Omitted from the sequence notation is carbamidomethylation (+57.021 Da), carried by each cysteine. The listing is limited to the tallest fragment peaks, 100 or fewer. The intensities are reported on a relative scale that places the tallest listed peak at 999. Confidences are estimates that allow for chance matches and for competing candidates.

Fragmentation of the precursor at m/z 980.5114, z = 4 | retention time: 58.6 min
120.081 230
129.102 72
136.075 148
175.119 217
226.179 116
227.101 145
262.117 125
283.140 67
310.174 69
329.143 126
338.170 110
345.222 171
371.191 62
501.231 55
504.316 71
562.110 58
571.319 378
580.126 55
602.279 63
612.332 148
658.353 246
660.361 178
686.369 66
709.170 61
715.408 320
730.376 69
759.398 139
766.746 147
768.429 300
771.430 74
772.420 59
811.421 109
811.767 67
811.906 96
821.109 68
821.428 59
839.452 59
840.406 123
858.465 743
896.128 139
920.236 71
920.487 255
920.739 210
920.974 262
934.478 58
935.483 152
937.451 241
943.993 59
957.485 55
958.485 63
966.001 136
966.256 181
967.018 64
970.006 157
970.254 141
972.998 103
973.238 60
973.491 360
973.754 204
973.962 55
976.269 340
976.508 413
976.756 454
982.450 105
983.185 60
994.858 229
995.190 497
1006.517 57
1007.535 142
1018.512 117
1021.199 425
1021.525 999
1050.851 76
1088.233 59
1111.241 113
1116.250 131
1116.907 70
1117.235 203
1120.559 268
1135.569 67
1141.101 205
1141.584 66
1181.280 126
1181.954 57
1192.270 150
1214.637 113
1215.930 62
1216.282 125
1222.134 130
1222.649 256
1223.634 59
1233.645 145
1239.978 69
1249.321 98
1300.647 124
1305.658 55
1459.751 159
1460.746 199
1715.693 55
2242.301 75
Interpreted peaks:
mz,ion
175.119,y_1
345.222,y_3
571.319,y_5
658.353,y_6
771.430,y_7
858.465,y_8
973.491,y_9
1120.559,y_10
1233.645,y_11
1459.751,y_13
730.376,y_13²⁺
811.906,y_14²⁺
1300.647,y_22²⁺
994.858,y_25³⁺
262.117,b_2
937.451,b_8
660.361,b_11²⁺
896.128,b_22³⁺
1021.199,b_25³⁺
1116.907,b_28³⁺
1192.270,b_30³⁺
811.421,b_14-NH3²⁺
1222.134,b_20-NH3²⁺
976.269,precursor-NH3⁴⁺
602.279,int(PELFD)
120.081,imm. F
136.075,imm. Y
995.190,y_25³⁺ 13C
1021.525,b_25³⁺ 13C
1117.235,b_28³⁺ 13C
1460.746,y_13 13C
Interpretation: FNVGRAYELLRGYVNFRLQYPELFDSLSPEAVR
Conf.: 90%
PTMs: none
Molecular formula: C181H272N48O50
Theoretical neutral mass: 3918.0217 Da
Error: -1.3 ppm
Intensity explained: 48%
From protein: Retinaldehyde-binding protein 1 (RLBP1, P12271)
Protein positions: 105-137
Residues the ladder does not order: F1-N2, V3-E8, L9-R11, G12-Q19, P21-E22, P29-E30, A31-V32

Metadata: The material is from Homo sapiens. For digestion, trypsin was used. The fragments were produced by HCD.